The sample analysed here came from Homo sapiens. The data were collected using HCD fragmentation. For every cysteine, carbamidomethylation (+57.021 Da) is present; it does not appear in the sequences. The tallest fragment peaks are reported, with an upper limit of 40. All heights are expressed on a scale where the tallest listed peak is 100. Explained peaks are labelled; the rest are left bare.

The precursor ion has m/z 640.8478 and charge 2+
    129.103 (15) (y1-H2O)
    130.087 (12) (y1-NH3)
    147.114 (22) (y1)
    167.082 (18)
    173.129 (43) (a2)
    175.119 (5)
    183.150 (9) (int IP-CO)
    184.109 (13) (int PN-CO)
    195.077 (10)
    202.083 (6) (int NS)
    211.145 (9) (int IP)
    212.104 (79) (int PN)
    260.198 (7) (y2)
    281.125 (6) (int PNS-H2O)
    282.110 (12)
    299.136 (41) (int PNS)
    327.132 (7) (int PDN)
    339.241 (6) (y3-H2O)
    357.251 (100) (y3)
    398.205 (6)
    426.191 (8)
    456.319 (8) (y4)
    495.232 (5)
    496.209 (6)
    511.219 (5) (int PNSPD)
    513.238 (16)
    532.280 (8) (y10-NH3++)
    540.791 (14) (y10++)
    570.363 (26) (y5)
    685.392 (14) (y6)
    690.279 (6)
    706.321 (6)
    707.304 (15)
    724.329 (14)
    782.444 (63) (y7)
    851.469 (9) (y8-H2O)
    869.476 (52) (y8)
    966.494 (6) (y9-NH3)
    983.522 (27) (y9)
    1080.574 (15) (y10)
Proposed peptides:
- SIPNSPDNVPLK (almost certain)
Chemical formula: C56H93N15O19
Monoisotopic mass: 1279.6772 Da
Error: +3.0 ppm
Cleavages seen: 10 of 11
Protein's organism: Homo sapiens
Observed mass: 1279.681 Da
Order not fixed by the main ion series: S1-I2